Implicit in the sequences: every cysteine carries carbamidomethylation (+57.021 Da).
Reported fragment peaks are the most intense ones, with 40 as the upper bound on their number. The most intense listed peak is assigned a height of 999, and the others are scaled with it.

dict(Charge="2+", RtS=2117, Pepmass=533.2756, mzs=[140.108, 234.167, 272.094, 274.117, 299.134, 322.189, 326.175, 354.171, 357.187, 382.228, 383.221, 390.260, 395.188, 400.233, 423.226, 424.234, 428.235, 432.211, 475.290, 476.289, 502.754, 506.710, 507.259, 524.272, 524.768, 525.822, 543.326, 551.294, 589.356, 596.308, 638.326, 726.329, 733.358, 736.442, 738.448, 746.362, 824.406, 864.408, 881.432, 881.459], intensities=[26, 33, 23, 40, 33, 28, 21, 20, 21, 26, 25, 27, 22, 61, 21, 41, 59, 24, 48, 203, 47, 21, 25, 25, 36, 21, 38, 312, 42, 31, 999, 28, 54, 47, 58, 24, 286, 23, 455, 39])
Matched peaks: 322.189: y2 +FR, 551.294: y5 +GAT, 638.326: y6 +S, 824.406: y7 +W, 881.432: y8 +G, 428.235: b4, 864.408: y8-NH3, 432.211: y8-H2O++, 400.233: a4, 524.272: prec-H2O++, 524.768: prec-NH3++
Best hit: ALGWSGATFR (confidence 0.99)
Theoretical neutral mass: 1064.5403 Da
Precursor error: -3.5 ppm
Bond coverage: 5 of 9
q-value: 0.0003
Organism: Caulobacter vibrioides
Neutral mass: 1064.537 Da
Order not shown by the fragments: A1-L2, G6-T8, F9-R10

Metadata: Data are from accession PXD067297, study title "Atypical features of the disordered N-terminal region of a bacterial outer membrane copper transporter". Sample organism: Caulobacter vibrioides NA1000. Sample details: strain: NA1000; medium: PYE. Proteins were digested with trypsin. These spectra were measured on timsTOF Pro.